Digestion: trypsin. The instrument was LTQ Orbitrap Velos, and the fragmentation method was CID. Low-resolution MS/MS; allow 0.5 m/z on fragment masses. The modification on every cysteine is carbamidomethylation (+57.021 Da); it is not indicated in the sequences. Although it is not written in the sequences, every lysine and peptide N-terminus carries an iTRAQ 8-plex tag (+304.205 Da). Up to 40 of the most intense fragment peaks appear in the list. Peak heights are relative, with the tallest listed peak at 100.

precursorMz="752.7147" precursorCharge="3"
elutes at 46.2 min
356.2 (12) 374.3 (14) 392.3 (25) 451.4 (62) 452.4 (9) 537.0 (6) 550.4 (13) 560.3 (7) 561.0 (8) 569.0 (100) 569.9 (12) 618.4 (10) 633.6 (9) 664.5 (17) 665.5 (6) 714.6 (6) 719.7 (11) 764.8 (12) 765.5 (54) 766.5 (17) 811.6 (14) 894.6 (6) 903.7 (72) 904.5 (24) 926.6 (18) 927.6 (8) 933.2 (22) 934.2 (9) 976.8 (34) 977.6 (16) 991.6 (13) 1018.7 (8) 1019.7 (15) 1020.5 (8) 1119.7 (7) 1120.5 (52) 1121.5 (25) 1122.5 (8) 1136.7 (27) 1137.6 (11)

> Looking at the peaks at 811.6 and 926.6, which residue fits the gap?
They sit 115.0 apart, and that matches aspartate (D) (residue mass 115.0).

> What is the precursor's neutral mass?
2255.122 Da, calculated as (m/z − 1.00728) × 3.

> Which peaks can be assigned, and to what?
y1 at 451.4, y2 at 550.4, y3 at 664.5, y4 at 811.6, y5 at 926.6, y7 at 1136.7, y7 2+ at 569.0, y8 2+ at 633.6, y13 2+ at 933.2, b1 at 392.3, b3 at 618.4, b4 at 765.5, b6 at 991.6, b7 at 1120.5, b7 2+ at 561.0, b13 2+ at 903.7, y7-NH3 at 1119.7, b10-H2O 2+ at 714.6, b13-H2O 2+ at 894.6, y1 M+1 at 452.4, y3 M+1 at 665.5, b4 M+1 at 766.5, y5 M+1 at 927.6, b7 M+1 at 1121.5, y7 M+1 at 1137.6

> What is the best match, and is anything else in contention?
SPEM(ox)PEEPLDM(ox)NVK (99%)

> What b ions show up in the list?
b1, b3, b4, b6, b7 and b13.

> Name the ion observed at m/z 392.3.
The identity of the m/z 392.3 peak is b1: the first residue (S), charge 1+.

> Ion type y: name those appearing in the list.
y1, y2, y3, y4, y5, y7, y8 and y13.

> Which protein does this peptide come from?
Jade family PHD finger 3 (Jade3, A0A8I5ZTH1, Rattus norvegicus), residues 605 to 618.